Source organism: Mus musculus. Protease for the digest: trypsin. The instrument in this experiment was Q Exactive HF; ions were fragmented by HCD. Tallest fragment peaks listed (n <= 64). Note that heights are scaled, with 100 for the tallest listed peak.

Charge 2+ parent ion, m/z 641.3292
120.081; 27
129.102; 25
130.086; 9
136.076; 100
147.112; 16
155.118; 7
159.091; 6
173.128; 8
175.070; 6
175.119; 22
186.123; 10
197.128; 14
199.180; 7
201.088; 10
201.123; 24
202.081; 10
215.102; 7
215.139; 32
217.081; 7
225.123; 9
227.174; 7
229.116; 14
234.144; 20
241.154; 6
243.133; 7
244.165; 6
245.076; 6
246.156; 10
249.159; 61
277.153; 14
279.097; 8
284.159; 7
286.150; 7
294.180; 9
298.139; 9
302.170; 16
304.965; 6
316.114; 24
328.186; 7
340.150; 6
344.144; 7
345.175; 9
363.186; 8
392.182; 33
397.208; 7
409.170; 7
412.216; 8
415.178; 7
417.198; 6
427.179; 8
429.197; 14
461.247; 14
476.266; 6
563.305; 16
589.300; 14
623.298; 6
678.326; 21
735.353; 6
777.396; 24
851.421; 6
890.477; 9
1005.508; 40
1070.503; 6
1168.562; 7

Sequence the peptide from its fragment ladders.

The precursor has m/z 641.3292 and charge 2+, which gives a neutral mass of 1280.644 Da.

y ions, from the C-terminus, starting at water plus a proton (19.018):
y1 147.112: +128.094 = K
y2 234.144: +87.032 = S
y3 363.186: +129.042 = E
y4 476.266: +113.080 = L/I
y5 563.305: +87.039 = S
y6 678.326: +115.021 = D
y7 777.396: +99.070 = V
y8 890.477: +113.081 = L/I
y9 1005.508: +115.031 = D
y10 1168.562: +163.054 = Y
Last y -> MH+ (whole peptide): 113.09 = L/I

Series: b; read from: N-terminus; start: a proton (1.007):
b2 277.153: +276.146 = a gap consistent with L/I + Y
b3 392.182: +115.029 = D

The peptide LYDIVDSLESK is the match, with a theoretical mass of 1280.650 Da. The mass differences alone cannot distinguish L from I.

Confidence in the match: confident, 99%
Explained peaks: 129.102 [y1-H2O]; 130.086 [y1-NH3]; 136.076 [Imm-Y]; 147.112 [y1]; 173.128 [int SL-CO]; 201.123 [int SL]; 215.102 [int VD]; 215.139 [int LE-CO]; 217.081 [int ES]; 225.123 [int LE-H2O]; 229.116 [int DI]; 234.144 [y2]; 243.133 [int LE]; 249.159 [a2]; 277.153 [b2]; 279.097 [int YD]; 328.186 [int DIV]; 345.175 [y3-H2O]; 363.186 [y3]; 392.182 [b3]; 417.198 [int SLES]; 476.266 [y4]; 563.305 [y5]; 678.326 [y6]; 777.396 [y7]; 890.477 [y8]; 1005.508 [y9]; 1168.562 [y10]